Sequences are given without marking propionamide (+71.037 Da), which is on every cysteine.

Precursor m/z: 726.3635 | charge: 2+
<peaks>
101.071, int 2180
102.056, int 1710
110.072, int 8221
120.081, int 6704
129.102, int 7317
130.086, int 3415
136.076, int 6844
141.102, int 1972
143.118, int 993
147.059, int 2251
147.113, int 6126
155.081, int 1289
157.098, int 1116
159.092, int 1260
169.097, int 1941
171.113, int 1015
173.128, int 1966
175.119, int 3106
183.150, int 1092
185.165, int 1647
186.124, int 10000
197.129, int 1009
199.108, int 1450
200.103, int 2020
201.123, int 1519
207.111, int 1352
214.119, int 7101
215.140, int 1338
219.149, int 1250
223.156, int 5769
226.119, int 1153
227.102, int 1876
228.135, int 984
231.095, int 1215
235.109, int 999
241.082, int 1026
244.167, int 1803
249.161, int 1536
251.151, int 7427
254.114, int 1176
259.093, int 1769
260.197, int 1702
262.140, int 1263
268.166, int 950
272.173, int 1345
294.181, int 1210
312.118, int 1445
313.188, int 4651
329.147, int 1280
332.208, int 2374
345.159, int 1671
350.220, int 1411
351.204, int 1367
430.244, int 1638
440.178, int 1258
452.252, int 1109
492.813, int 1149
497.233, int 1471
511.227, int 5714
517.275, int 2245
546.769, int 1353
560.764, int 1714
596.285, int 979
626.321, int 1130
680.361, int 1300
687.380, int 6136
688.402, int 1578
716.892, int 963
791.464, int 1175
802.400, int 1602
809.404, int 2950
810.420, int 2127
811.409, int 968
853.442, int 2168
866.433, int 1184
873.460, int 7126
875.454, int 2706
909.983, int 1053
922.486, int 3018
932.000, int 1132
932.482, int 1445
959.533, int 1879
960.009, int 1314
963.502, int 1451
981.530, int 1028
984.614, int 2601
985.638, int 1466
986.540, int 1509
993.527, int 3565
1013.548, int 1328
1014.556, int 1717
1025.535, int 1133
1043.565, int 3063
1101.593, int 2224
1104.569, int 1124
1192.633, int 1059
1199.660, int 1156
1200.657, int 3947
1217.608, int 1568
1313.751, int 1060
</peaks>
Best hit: YACGLWGLSPASR
Posterior probability: 98%
Mods: only the fixed ones
Error: +6.7 ppm
Protein match: Isoform 6 of Splicing factor 1 (SF1, Q15637-6)
Precursor neutral mass: 1450.712 Da
Fragment annotation: 136.076 -> imm. Y | 159.092 -> imm. W | 175.119 -> y1 | 207.111 -> a2 | 235.109 -> b2 | 430.244 -> y4 | 517.275 -> y5 | 687.380 -> y7 | 873.460 -> y8 | 986.540 -> y9 | 1043.565 -> y10 | 1217.608 -> y11

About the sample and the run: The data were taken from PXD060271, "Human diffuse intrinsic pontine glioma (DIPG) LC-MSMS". The sample analysed here came from Homo sapiens. Whole cell lysates pulled down with anti-Flag affinity gel; eluates run on SDS-PAGE, Coomassie-stained, all bands excised and in-gel digested; LC-MS/MS on Q Exactive HF; proteins searched against human UniProt at 1% FDR. Protease: trypsin. Spectra from Q Exactive HF, fragmentation method HCD.